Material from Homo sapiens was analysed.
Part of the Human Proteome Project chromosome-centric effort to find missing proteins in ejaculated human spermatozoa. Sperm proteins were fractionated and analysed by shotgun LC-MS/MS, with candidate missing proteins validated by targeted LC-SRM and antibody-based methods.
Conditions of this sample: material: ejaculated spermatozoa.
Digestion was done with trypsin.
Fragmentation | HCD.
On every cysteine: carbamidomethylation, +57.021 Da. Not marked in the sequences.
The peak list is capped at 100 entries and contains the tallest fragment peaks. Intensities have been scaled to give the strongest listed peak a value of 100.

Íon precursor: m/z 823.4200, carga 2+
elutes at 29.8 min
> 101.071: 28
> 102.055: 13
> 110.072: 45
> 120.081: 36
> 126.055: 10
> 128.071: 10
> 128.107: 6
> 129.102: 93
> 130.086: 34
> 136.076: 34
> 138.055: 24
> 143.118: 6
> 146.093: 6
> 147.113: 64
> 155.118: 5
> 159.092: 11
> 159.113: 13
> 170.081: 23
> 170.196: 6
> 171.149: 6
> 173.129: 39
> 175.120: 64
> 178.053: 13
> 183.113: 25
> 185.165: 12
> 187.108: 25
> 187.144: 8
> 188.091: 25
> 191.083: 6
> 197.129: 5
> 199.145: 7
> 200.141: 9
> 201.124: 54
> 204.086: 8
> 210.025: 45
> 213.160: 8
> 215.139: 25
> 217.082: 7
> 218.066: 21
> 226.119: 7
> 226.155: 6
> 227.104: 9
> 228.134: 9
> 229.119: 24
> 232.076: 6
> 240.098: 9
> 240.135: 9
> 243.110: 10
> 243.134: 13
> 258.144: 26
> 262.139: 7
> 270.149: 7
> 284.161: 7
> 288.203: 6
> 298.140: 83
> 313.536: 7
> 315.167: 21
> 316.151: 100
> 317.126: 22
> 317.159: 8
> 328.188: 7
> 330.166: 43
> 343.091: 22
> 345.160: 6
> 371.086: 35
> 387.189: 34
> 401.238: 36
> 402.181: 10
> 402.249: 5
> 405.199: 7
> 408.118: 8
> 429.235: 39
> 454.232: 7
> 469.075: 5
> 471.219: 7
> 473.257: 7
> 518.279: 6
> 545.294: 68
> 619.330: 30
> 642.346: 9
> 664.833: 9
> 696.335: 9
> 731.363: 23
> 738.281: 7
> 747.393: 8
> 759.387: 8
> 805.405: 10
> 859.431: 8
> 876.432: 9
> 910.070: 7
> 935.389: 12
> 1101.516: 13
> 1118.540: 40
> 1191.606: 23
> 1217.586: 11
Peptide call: VTDLVNQQ[Deamidated]QTLEEK - 80% or VTDLVNQQQ[Deamidated]TLEEK - 15% or VTDLVNQ[Deamidated]QQTLEEK - 5%
Positional isomers that this scan does not fully resolve.
Protein's organism: Homo sapiens
Identified fragments, taking the likeliest candidate:
Q immonium 101.071
E immonium 102.055
y1-H2O 129.102
y1-NH3 130.086
y1 147.113
a2 173.129
b2-H2O 183.113
b2 201.124
y2-H2O 258.144
b3-H2O 298.140
b3 316.151
int. DLV 328.188
int. TDL 330.166
y3-H2O 387.189
a4 401.238
y3 405.199
b4 429.235
int. VNQQ[Deamidated] 471.219
y4 518.279
y5 619.330
b6 642.346
y6 747.393
y7 876.432
y9-NH3 1101.516
y9 1118.540